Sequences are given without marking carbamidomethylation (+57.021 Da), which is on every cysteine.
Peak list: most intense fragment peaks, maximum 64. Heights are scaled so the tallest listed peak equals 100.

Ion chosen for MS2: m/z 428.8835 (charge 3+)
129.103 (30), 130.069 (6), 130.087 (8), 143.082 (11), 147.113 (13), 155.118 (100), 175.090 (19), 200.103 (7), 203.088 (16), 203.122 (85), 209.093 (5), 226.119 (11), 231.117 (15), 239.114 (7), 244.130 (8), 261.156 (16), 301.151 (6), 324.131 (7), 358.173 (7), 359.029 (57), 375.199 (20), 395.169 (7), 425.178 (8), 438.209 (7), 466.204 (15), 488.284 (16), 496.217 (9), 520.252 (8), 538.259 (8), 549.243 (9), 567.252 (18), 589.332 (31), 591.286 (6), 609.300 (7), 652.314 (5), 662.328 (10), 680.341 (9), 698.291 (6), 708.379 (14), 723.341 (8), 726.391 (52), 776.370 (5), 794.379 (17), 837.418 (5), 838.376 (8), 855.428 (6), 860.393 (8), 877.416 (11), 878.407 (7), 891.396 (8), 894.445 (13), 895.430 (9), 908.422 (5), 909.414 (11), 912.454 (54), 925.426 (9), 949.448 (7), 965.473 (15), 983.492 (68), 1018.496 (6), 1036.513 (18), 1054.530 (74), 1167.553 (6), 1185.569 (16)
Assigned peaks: y1 +K = 147.113; y2 +N = 261.156; y3 +N = 375.199; y4 +I = 488.284; y5 +T = 589.332; y6 +H = 726.391; y7 +E = 855.428; y8 +G = 912.454; y9 +A = 983.492; y10 +A = 1054.530; y11 +M = 1185.569; b2 +VM = 231.117; y1-H2O = 129.103; y1-NH3 = 130.087; y2-NH3 = 244.130; y3-NH3 = 358.173; y6-H2O = 708.379; y7-H2O = 837.418; y8-H2O = 894.445; y8-NH3 = 895.430; y9-H2O = 965.473; y10-H2O = 1036.513; y11-H2O = 1167.553; a2 = 203.122; internal AA = 143.082; internal AAG = 200.103; internal HT = 239.114; internal GEH = 324.131; internal AGEH = 395.169; internal GEHT = 425.178
Matches:
1. VMAAGEHTINNK (99%)
Modifications: none
Calculated mass: 1283.6292 Da
Cleavages seen: 11 of 11
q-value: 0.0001
Observed mass: 1283.629 Da

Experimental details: Organisms in this study: Spodoptera frugiperda and Trichoplusia ni. Sample conditions: strain: High Five; material: cells; extract: tryptic peptides, high pH reversed-phase prefractionated; method: MaxQuant Andromeda peak list, HCD FTMS. Proteolysis: trypsin. Fragments with a clear isotope pattern were recalculated as singly charged ions.